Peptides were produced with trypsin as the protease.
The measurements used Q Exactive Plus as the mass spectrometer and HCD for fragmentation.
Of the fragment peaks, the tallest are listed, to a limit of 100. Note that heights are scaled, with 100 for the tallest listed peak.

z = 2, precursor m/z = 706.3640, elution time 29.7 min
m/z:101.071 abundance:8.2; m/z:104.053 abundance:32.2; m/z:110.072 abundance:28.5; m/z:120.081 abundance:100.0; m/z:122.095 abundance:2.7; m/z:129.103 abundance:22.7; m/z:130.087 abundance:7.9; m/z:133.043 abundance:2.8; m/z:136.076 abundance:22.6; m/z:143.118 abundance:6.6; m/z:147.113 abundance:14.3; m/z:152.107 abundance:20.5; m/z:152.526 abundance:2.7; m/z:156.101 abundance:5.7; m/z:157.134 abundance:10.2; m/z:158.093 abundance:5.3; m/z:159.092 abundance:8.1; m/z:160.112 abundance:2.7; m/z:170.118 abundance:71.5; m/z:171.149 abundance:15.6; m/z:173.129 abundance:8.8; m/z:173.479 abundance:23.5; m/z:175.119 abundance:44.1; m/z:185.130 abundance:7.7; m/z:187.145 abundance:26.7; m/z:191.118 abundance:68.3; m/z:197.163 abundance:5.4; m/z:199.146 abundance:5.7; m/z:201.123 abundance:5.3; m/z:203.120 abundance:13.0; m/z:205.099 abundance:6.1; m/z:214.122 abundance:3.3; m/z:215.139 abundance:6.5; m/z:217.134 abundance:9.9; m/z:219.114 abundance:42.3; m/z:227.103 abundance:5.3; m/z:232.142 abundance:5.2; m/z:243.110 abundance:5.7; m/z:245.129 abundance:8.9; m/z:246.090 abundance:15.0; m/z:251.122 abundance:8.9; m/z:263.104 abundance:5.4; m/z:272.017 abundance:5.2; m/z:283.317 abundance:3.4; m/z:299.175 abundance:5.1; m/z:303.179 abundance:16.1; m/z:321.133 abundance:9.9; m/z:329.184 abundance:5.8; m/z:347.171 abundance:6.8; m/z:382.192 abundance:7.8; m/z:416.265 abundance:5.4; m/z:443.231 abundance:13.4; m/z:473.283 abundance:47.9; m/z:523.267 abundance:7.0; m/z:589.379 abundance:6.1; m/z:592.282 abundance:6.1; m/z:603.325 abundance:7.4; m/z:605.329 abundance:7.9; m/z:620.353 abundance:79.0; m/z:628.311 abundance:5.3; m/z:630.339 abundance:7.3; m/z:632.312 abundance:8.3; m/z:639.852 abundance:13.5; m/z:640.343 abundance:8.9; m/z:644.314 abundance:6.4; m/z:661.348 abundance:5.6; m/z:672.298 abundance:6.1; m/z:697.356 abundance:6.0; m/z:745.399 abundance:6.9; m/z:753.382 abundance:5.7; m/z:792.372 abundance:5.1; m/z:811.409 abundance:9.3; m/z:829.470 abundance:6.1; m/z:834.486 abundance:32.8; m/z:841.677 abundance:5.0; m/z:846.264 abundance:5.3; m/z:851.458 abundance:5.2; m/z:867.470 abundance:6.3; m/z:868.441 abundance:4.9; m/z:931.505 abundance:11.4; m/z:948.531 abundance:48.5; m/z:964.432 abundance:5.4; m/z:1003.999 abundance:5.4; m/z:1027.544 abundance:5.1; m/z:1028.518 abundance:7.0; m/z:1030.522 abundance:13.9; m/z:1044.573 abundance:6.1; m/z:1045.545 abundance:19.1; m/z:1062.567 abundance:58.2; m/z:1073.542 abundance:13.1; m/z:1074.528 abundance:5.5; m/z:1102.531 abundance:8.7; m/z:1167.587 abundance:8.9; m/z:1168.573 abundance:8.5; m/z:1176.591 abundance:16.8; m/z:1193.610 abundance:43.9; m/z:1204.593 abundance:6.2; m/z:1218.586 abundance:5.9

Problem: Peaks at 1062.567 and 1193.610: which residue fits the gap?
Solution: They sit 131.043 apart, and that matches methionine (M) (residue mass 131.040).

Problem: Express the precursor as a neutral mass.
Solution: It comes to 1410.713 Da, via (m/z − 1.00728) × 2.

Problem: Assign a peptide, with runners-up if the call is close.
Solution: AFMNNK[hydroxyisobutyryl]FGLQR, high

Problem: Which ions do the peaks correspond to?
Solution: y1 at 175.119, y2 at 303.179, y3 at 416.265, y4 at 473.283, y5 at 620.353, y6 at 834.486, y7 at 948.531, y8 at 1062.567, y9 at 1193.610, b2 at 219.114, b6 at 792.372, y1-NH3 at 158.093, y5-NH3 at 603.325, y7-NH3 at 931.505, y8-NH3 at 1045.545, y9-NH3 at 1176.591, a2 at 191.118, p-H2O++ at 697.356, internal-FG at 205.099, internal-MN at 246.090, internal-NK[hydroxyisobutyryl] at 329.184, immonium Q at 101.071, immonium M at 104.053, immonium F at 120.081

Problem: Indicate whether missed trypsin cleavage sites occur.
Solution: It has none.

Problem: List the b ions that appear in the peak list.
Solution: b2 and b6.

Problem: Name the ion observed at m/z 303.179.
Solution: At m/z 303.179 the ion is y2, which denotes the last 2 residues (QR), charge 1+.

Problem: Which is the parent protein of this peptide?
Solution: Protein diaphanous homolog 2 (Diaph2, O70566), residues 238 to 248.